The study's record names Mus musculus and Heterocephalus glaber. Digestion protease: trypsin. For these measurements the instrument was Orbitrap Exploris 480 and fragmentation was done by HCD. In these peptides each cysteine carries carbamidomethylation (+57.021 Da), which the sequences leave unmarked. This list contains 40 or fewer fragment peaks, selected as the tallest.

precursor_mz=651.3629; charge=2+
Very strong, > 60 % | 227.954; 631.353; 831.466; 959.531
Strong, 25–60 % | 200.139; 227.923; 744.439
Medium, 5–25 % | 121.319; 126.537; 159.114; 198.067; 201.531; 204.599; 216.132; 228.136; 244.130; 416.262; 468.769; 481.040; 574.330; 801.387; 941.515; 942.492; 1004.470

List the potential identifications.
VGSVQSLGGTGALR (99%)

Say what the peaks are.
- y7, 631.353
- y9, 831.466
- y10, 959.531
- y8, 744.439
- int. VQ-CO, 200.139
- y6, 574.330
- b3, 244.130
- y10-H2O, 941.515
- y10-NH3, 942.492
- int. VQ, 228.136
- y4, 416.262
- a3, 216.132